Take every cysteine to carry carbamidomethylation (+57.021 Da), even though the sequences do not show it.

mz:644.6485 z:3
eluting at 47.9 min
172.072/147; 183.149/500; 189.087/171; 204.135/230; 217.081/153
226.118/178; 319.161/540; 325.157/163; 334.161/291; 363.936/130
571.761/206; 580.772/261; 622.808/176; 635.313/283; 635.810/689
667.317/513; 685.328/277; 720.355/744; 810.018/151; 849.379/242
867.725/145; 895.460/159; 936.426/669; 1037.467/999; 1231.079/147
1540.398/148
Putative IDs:
1. KNPGNSSPITSESNTVDGK, probability 0.90
Modifications: none
Monoisotopic mass: 1930.9232 Da
Precursor error: +0.2 ppm
Explained intensity: 64%
From protein: Colicin I receptor (cirA, P17315)
Position in protein: 302-320
Organism: Escherichia coli
Measured neutral mass: 1930.924 Da
Termini: one end was not made by the enzyme
Ion assignments:
172.072/147 [int(GN)]; 183.149/500 [n/a]; 189.087/171 [int(TS)]; 204.135/230 [y2]; 217.081/153 [int(SE)]
226.118/178 [b2-NH3]; 319.161/540 [y3]; 325.157/163 [n/a]; 334.161/291 [b7-H2O++]; 363.936/130 [n/a]
571.761/206 [n/a]; 580.772/261 [n/a]; 622.808/176 [n/a]; 635.313/283 [n/a]; 635.810/689 [n/a]
667.317/513 [b7-H2O]; 685.328/277 [b7]; 720.355/744 [y7]; 810.018/151 [n/a]; 849.379/242 [y8]
867.725/145 [n/a]; 895.460/159 [b9]; 936.426/669 [y9]; 1037.467/999 [y10]; 1231.079/147 [n/a]
1540.398/148 [n/a]

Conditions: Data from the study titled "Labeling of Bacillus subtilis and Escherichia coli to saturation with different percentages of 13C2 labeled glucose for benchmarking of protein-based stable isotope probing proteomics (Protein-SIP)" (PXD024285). The study covers Escherichia coli and Bacillus subtilis subsp. subtilis 6051-HGW. Experimental condition: strain: K12; material: cells; medium: M9 minimal medium with glucose; treatment: glucose-2-13C labeling; dose: 0% 13C2 glucose (natural abundance). The protease here was trypsin. Mass spectrometer: Q Exactive Plus. Fragmentation method: HCD.